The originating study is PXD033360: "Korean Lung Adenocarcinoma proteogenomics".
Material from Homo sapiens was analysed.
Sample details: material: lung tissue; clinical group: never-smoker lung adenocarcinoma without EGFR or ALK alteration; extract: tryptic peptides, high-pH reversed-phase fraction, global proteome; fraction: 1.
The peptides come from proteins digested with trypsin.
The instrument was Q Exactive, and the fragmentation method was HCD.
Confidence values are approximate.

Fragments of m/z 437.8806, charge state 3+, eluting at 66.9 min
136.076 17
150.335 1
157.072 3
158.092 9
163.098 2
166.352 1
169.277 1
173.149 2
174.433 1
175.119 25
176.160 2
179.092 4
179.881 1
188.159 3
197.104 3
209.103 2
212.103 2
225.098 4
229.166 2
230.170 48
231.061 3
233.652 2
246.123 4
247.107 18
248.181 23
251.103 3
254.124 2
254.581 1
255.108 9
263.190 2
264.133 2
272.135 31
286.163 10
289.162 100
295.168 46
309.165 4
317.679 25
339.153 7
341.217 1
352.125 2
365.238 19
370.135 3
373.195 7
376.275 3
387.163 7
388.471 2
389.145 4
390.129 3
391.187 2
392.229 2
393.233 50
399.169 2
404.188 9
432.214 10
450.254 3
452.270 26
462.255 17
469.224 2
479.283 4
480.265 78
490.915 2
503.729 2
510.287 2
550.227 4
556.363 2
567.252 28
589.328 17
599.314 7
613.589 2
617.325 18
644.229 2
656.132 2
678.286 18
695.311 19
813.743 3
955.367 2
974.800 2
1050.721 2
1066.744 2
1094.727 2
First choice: [+229.1629]-YSHQYDNR, 0.99
PTMs: a TMT 6/10/11-plex tag on the N-terminus
Elemental formula: C54[13C]4H83N16[15N]O18
Theoretical neutral mass: 1310.6207 Da
Intensity explained: 70%
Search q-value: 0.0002
Protein: Zinc finger FYVE domain-containing protein 1 (ZFYVE1, Q9HBF4)
Residues: 461-468
Taxon: Homo sapiens
Measured neutral mass: 1310.620 Da
Interpreted peaks: 175.119 [y1 +R]; 289.162 [y2 +N]; 404.188 [y3 +D]; 567.252 [y4 +Y]; 695.311 [y5 +Q]; 393.233 [b1 +[+229.1629]-Y]; 480.265 [b2 +S]; 617.325 [b3 +H]; 309.165 [b3++]; 373.195 [b4++ +Q]; 158.092 [y1-NH3]; 272.135 [y2-NH3]; 387.163 [y3-NH3]; 550.227 [y4-NH3]; 678.286 [y5-NH3]; 339.153 [y5-H2O++]; 462.255 [b2-H2O]; 599.314 [b3-H2O]; 503.729 [b6-NH3++]; 365.238 [a1]; 452.270 [a2]; 589.328 [a3]; 197.104 [int. SH-CO]; 225.098 [int. SH]; 136.076 [imm. Y]; 230.170 [tag ion]